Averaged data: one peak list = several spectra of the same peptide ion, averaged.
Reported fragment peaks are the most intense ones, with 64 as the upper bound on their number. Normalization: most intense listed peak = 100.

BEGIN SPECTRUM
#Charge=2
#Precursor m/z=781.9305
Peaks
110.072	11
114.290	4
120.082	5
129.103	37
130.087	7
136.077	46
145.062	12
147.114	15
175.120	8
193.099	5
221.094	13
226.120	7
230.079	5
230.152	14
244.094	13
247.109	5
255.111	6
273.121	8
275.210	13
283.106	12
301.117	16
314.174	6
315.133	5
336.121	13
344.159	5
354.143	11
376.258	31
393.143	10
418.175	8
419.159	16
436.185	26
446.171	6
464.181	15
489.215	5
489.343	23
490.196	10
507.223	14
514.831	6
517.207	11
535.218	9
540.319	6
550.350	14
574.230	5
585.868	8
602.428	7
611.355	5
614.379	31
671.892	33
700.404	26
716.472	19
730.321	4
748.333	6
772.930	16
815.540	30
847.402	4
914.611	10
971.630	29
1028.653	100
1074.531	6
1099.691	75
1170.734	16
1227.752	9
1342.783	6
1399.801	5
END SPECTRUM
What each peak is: y1-H2O at 129.103, y1-NH3 at 130.087, imm. Y at 136.077, y1 at 147.114, a2 at 193.099, b2 at 221.094, GN[+0.9840]G internal at 230.079, TK internal at 230.152, N[+0.9840]GA internal at 244.094, y2 at 275.210, GN[+0.9840]GA internal at 301.117, N[+0.9840]GAA internal at 315.133, b3 at 336.121, y3 at 376.258, b4 at 393.143, a5 at 436.185, b5-H2O at 446.171, b5 at 464.181, y4 at 489.343, a6 at 507.223, y10++ at 514.831, b6-H2O at 517.207, b6 at 535.218, y11++ at 550.350, b7-H2O at 574.230, y12++ at 585.868, y5 at 602.428, y13++ at 614.379, y14++ at 671.892, y15++ at 700.404, y6 at 716.472, b9-H2O at 730.321, b9 at 748.333, prec-H2O++ at 772.930, y7 at 815.540, b10 at 847.402, y8 at 914.611, y9 at 971.630, y10 at 1028.653, b12 at 1074.531, y11 at 1099.691, y12 at 1170.734, y13 at 1227.752, y14 at 1342.783, y15 at 1399.801
Proposed sequence: YGN[+0.9840]GAAGGVVNIITKK (prob. 0.99)
Share of listed intensity explained: 84% | Cleavages seen: 15 of 15 | Species: Escherichia coli | Residues the ladder does not order: none

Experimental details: The sample was obtained from Escherichia coli. Fragmentation by HCD.